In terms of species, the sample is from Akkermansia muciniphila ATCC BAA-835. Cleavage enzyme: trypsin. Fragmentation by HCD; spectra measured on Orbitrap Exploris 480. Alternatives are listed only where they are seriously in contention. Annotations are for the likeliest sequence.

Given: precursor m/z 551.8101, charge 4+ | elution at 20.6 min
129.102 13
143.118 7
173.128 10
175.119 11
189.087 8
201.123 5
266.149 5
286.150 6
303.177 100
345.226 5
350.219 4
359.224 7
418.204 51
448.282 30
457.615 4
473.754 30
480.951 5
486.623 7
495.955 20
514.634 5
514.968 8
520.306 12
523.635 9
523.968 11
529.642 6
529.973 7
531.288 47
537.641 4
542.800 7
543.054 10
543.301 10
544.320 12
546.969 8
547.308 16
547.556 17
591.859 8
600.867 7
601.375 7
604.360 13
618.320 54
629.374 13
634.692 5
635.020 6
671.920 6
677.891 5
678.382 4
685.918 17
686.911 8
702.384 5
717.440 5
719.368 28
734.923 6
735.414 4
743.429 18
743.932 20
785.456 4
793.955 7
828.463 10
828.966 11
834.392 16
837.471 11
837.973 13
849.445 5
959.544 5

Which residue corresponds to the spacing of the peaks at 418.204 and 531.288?
The two peaks differ by 113.084; this matches leucine or isoleucine (L/I), residue mass 113.084.

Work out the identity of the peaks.
129.10 -> a2; 173.13 -> int. SL-CO; 175.12 -> y1; 189.09 -> int. TS; 201.12 -> int. SL; 266.15 -> y4²⁺; 286.15 -> y2-NH3; 303.18 -> y2; 350.22 -> b6-H2O²⁺; 359.22 -> b6²⁺; 418.20 -> y3; 457.62 -> b12³⁺; 495.96 -> b13³⁺; 529.64 -> b14³⁺; 529.97 -> b14³⁺+i; 531.29 -> y4; 544.32 -> b9²⁺; 547.31 -> p-H2O⁴⁺; 547.56 -> p-NH3⁴⁺; 591.86 -> b10-H2O²⁺; 600.87 -> b10²⁺; 604.36 -> b5; 618.32 -> y5; 629.37 -> b11²⁺; 634.69 -> b17³⁺; 685.92 -> b12²⁺; 702.38 -> y18³⁺; 717.44 -> b6; 719.37 -> y6; 734.92 -> b13-NH3²⁺; 735.41 -> p³⁺; 743.43 -> b13²⁺; 743.93 -> b13²⁺+i; 793.96 -> b14²⁺; 828.46 -> b15-H2O²⁺; 828.97 -> b15-NH3²⁺; 834.39 -> y7; 837.47 -> b15²⁺; 837.97 -> b15²⁺+i; 959.54 -> b8

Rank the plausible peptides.
VGRYKINQKLGLDTSLDQR
Estimated confidence: secure, 99%

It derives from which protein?
DNA-directed RNA polymerase subunit beta (rpoB, B2UQY2), residues 332 to 350.

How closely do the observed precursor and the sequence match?
A theoretical m/z of 551.8091 puts the error at +1.8 ppm.